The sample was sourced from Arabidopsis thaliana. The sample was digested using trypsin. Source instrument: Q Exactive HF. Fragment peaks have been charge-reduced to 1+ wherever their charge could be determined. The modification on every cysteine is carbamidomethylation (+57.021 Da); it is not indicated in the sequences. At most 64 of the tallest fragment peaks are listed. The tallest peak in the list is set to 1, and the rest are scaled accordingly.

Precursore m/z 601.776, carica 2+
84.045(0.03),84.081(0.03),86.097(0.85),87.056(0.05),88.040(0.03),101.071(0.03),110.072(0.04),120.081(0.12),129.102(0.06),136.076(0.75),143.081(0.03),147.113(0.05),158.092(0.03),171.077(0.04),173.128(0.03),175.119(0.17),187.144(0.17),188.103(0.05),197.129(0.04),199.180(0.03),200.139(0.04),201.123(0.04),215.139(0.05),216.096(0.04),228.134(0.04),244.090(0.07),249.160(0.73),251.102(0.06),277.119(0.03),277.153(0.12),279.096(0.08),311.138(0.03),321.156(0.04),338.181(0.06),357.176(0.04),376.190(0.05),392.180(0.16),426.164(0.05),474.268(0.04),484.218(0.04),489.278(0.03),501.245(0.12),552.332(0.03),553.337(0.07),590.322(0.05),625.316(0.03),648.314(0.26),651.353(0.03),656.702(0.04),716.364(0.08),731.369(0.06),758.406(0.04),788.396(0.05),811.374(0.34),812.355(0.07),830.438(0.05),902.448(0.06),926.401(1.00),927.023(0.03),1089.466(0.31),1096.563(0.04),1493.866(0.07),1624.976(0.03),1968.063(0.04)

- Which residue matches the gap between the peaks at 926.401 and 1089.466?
  A gap of 163.065 fits tyrosine (Y), residue mass 163.063.

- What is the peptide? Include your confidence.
  LYDYFYYR
Certainty: very likely, 90%

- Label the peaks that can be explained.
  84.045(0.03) n/a,84.081(0.03) n/a,86.097(0.85) imm(L/I),87.056(0.05) n/a,88.040(0.03) imm(D),101.071(0.03) n/a,110.072(0.04) n/a,120.081(0.12) imm(F),129.102(0.06) n/a,136.076(0.75) imm(Y),143.081(0.03) n/a,147.113(0.05) n/a,158.092(0.03) y1-NH3,171.077(0.04) n/a,173.128(0.03) n/a,175.119(0.17) y1,187.144(0.17) n/a,188.103(0.05) n/a,197.129(0.04) n/a,199.180(0.03) n/a,200.139(0.04) n/a,201.123(0.04) n/a,215.139(0.05) n/a,216.096(0.04) n/a,228.134(0.04) n/a,244.090(0.07) n/a,249.160(0.73) a2,251.102(0.06) int. YD-CO,277.119(0.03) n/a,277.153(0.12) b2,279.096(0.08) int. YD,311.138(0.03) int. YF,321.156(0.04) y2-NH3,338.181(0.06) y2,357.176(0.04) n/a,376.190(0.05) n/a,392.180(0.16) b3,426.164(0.05) int. DYF,474.268(0.04) n/a,484.218(0.04) y3-NH3,489.278(0.03) n/a,501.245(0.12) y3,552.332(0.03) n/a,553.337(0.07) n/a,590.322(0.05) n/a,625.316(0.03) n/a,648.314(0.26) y4,651.353(0.03) n/a,656.702(0.04) n/a,716.364(0.08) n/a,731.369(0.06) n/a,758.406(0.04) n/a,788.396(0.05) n/a,811.374(0.34) y5,812.355(0.07) n/a,830.438(0.05) n/a,902.448(0.06) n/a,926.401(1.00) y6,927.023(0.03) n/a,1089.466(0.31) y7,1096.563(0.04) n/a,1493.866(0.07) n/a,1624.976(0.03) n/a,1968.063(0.04) n/a

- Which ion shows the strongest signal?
  Identity of m/z 926.401: y6 - the last 6 residues (DYFYYR), charge 1+.

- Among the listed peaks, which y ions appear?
  y1, y2, y3, y4, y5, y6 and y7.